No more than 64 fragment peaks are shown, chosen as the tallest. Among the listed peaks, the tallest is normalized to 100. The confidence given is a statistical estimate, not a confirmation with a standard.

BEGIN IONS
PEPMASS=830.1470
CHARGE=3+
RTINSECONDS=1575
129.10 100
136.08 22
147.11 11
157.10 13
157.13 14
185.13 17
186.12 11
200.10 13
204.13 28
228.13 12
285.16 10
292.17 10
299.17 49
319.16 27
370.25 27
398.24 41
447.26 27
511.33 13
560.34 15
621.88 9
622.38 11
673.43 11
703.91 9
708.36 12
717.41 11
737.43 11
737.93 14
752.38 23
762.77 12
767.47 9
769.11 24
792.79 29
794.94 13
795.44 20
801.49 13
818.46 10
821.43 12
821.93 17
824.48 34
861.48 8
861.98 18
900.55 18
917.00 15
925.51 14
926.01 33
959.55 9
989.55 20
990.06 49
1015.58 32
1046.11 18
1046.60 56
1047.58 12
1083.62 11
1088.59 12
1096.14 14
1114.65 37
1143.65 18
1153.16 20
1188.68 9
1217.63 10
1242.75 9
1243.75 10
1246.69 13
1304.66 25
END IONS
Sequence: IANVLKQSGTAYKVDVQLLKDGK
Confidence: 0.99
Chemical formula: C111H190N30O34; Calculated monoisotopic mass: 2487.4061 Da; Error: +5.3 ppm; Explained intensity: 59%; Species: Methanococcus maripaludis; Precursor neutral mass: 2487.419 Da; Stretches of unproven order: I1-A2, S8-A11
Peak annotations: y1-H2O+ at 129.10; Y immonium at 136.08; y1+ at 147.11; a2+ at 157.13; b2+ at 185.13; y2-H2O+ at 186.12; y2+ at 204.13; internal ANV at 285.16; internal YK at 292.17; b3+ at 299.17; y3+ at 319.16; a4+ at 370.25; b4+ at 398.24; y4+ at 447.26; b5+ at 511.33; y5+ at 560.34; y11++ at 621.88; y11++ 13C at 622.38; y6+ at 673.43; b14++ at 737.43; b14++ 13C at 737.93; b7+ at 767.47; b15++ at 794.94; b15++ 13C at 795.44; y7+ at 801.49; y16++ at 861.48; y8+ at 900.55; y17-NH3++ at 917.00; y17++ at 925.51; y18++ at 989.55; y9+ at 1015.58; b11+ at 1083.62; y10+ at 1114.65; y21-H2O++ at 1143.65; y11+ at 1242.75; y11+ 13C at 1243.75; b12+ at 1246.69
Probably co-isolated: GVAQSEEEIEEIAKK (2+), giving b2+ at 157.10; b3+ at 228.13; y9+ at 1088.59; y10+ at 1217.63; y11+ at 1304.66

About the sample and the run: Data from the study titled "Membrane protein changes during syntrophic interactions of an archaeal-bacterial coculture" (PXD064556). Organisms in this study: Nitratidesulfovibrio vulgaris str. Hildenborough and Methanococcus maripaludis S2. Sample conditions: treatment: monoculture; material: whole cells; medium: CCMA medium, anaerobic, 37 °C; time: stationary phase. Enzyme: trypsin. Instrument used: Orbitrap Exploris 480. Fragmentation used: HCD.